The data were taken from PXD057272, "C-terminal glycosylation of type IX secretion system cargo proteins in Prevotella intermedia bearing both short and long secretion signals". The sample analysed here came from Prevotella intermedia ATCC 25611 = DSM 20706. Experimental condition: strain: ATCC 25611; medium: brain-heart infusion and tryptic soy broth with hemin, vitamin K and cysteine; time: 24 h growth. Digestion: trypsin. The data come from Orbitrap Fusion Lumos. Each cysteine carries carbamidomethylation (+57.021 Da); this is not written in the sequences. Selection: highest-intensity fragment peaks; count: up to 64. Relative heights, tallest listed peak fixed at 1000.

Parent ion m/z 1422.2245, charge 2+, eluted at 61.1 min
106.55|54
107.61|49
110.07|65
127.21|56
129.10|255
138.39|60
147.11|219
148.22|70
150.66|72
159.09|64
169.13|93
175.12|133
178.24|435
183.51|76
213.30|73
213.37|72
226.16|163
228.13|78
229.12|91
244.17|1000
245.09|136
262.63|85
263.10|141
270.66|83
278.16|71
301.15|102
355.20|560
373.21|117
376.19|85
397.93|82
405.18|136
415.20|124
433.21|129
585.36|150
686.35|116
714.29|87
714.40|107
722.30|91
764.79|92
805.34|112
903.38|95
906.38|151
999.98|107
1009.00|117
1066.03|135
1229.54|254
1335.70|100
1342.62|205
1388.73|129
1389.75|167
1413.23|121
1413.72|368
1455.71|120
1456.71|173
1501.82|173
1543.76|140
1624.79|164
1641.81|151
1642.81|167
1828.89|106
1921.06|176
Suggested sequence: (+42.01)-YGLGSSDTTPAHIISVFNNLELVEPK, probability 0.85
PTMs: acetylation on the N-terminus
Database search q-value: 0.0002
Protein match: Pyruvate:ferredoxin (Flavodoxin) oxidoreductase (nifJ, A0A2D3L4L9)
Position in protein: 364-389
Species: Prevotella intermedia
Neutral mass: 2842.434 Da
Stretches of unproven order: Y1-G2, S5-D7, T8-H12, S15-V16, F17-L20, L22-V23
Peak assignments: imm H = 110.07 | y1-H2O = 129.10 | y1 = 147.11 | y2-H2O = 226.16 | int. NL = 228.13 | int. VE = 229.12 | y2 = 244.17 | b2-H2O = 245.09 | b2 = 263.10 | y3-H2O = 355.20 | y3 = 373.21 | b3 = 376.19 | b4-H2O = 415.20 | b4 = 433.21 | y5 = 585.36 | y6 = 714.40 | b7 = 722.30 | b8-H2O = 805.34 | b9-H2O = 906.38 | b19-H2O(2+) = 999.98 | b12 = 1229.54 | b13 = 1342.62 | y12 = 1388.73 | precursor-H2O(2+) = 1413.23 | precursor-NH3(2+) = 1413.72 | b14 = 1455.71 | b14+i = 1456.71 | y13 = 1501.82 | b16 = 1641.81 | b16+i = 1642.81